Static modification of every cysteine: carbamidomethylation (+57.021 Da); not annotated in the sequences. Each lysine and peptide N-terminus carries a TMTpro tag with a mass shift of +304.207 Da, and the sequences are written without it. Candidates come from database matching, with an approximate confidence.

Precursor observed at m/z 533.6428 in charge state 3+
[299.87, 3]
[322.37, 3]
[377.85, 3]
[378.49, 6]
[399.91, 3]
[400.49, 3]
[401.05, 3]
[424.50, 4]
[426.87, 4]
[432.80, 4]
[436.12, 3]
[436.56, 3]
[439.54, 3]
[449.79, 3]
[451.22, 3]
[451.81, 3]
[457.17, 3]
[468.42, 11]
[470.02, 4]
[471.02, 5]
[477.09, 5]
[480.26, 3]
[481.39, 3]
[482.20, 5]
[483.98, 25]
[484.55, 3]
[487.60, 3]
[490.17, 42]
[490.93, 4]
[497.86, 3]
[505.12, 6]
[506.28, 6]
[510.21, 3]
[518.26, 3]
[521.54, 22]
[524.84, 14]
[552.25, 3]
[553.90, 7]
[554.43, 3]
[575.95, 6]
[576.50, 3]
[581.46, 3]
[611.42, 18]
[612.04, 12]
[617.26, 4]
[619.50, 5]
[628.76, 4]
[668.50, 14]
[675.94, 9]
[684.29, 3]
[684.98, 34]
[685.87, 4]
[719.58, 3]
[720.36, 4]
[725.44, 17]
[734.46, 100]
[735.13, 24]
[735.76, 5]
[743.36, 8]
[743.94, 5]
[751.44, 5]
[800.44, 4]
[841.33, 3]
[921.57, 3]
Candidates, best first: {"LYSPSQIGAFVL": "probable, 90%"}
PTMs: only the fixed ones | Theoretical neutral mass: 1597.9040 Da | Cleavages seen: 6 of 11 | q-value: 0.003 | Organism: Mus musculus | Peptide ends: one end was not made by the enzyme | Residues whose order the peaks leave open: L1-Y2, P4-Q6, I7-A9
What each peak is:
y6: 619.50
b2: 581.46
b3: 668.50
b9^2+: 611.42
b10^2+: 684.98
b11^2+: 734.46
b10-H2O^2+: 675.94
b11-H2O^2+: 725.44

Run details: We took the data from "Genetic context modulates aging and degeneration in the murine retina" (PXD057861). The sample was prepared from Mus musculus. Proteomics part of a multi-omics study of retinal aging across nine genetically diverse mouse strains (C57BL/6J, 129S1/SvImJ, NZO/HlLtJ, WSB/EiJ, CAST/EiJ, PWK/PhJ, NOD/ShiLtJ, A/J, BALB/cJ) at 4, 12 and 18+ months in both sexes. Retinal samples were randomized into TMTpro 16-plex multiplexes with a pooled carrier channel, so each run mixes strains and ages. Experimental condition: material: retina; mixed conditions: nine mouse strains at 4, 12 and 18 months, both sexes, plus pooled carrier channel. The digesting enzyme was trypsin. The mass spectrometer used was Orbitrap Eclipse, with CID as the fragmentation method. Fragment tolerance: 0.5 m/z.